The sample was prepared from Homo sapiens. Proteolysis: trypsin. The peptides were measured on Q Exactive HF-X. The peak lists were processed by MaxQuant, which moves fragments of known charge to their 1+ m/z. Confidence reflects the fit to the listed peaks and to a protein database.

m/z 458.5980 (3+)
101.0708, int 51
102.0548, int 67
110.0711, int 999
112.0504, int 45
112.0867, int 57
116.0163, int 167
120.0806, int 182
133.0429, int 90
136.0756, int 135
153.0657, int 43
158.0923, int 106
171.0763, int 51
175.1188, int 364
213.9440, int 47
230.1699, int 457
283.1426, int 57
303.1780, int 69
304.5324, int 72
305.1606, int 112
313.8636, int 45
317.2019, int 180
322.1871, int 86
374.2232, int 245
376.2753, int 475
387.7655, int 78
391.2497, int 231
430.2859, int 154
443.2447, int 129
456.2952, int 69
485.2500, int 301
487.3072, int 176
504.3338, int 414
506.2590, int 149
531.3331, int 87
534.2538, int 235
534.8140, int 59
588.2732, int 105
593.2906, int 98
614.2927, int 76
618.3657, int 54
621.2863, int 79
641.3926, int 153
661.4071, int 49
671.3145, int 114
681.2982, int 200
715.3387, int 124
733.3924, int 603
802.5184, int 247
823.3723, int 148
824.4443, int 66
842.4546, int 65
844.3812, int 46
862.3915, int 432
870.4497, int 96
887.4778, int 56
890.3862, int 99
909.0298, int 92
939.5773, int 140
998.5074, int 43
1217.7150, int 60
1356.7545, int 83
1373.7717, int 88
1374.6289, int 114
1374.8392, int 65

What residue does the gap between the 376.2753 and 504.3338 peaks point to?
The separation is 128.0585, consistent with glutamine (Q) at residue mass 128.0586.

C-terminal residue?
Lysine, i.e. K.

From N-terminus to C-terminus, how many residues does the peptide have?
It has 8 residues.

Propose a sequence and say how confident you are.
(+229.16)-SLTSN(+0.98)HQK(+229.16) (99%)

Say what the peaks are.
376.2753 = y1 | 504.3338 = y2 | 641.3926 = y3 | 317.2019 = b1 | 430.2859 = b2 | 531.3331 = b3 | 618.3657 = b4 | 733.3924 = b5 | 870.4497 = b6 | 998.5074 = b7 | 487.3072 = y2-NH3 | 842.4546 = a6 | 1373.7717 = precursor | 101.0708 = imm(Q) | 110.0711 = imm(H) | 230.1699 = tag ion